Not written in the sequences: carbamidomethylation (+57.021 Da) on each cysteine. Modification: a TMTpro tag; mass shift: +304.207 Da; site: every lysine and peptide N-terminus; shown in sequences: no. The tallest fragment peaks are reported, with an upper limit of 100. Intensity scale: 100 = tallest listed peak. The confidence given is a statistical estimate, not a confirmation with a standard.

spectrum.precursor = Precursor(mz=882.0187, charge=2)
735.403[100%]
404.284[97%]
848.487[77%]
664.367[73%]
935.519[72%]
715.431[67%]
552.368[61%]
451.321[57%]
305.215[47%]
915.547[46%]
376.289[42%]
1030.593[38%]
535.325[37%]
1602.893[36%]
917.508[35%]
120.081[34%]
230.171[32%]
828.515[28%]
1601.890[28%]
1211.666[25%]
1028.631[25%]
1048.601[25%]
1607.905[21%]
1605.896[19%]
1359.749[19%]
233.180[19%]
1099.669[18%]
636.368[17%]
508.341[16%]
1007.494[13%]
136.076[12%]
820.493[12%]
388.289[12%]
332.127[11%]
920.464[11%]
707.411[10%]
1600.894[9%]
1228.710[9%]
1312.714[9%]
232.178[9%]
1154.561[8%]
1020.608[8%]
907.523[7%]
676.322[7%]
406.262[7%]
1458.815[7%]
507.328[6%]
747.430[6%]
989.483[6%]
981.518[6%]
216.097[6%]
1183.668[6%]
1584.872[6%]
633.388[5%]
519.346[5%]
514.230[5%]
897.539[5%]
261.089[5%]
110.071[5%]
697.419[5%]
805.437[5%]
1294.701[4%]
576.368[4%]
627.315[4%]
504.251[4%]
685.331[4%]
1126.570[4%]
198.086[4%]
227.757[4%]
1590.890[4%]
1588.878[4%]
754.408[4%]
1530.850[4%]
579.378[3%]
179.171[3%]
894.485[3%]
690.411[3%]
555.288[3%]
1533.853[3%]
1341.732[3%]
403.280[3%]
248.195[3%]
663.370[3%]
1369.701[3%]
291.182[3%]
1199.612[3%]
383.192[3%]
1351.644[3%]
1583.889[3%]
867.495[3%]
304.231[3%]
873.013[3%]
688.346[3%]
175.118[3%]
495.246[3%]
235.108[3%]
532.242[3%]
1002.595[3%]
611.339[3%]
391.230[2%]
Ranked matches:
  VMEALSLYTK, probability 99%
PTMs: only the fixed ones; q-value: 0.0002; Source protein: Signal transducing adapter molecule 1 (STAM, Q92783); Location: 364-373; Species: Homo sapiens
Peak annotations: 136.08 [immonium Y], 261.09 [int. ME], 305.22 [tag ion], 332.13 [int. MEA], 376.29 [a1+], 404.28 [b1+], 451.32 [y1+], 507.33 [a2+], 535.33 [b2+], 552.37 [y2+], 636.37 [a3+], 664.37 [b3+], 697.42 [y3-H2O+], 707.41 [a4+], 715.43 [y3+], 735.40 [b4+], 820.49 [a5+], 828.52 [y4+], 848.49 [b5+], 873.01 [precursor-H2O++], 897.54 [y5-H2O+], 907.52 [a6+], 915.55 [y5+], 917.51 [b6-H2O+], 935.52 [b6+], 1020.61 [a7+], 1028.63 [y6+], 1030.59 [b7-H2O+], 1048.60 [b7+], 1099.67 [y7+], 1183.67 [a8+], 1211.67 [b8+], 1228.71 [y8+], 1294.70 [b9-H2O+], 1312.71 [b9+], 1341.73 [y9-H2O+], 1359.75 [y9+]

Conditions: The sample analysed here came from Homo sapiens. The sample: material: cells. Protease for the digest: trypsin. The experiment used HCD for fragmentation.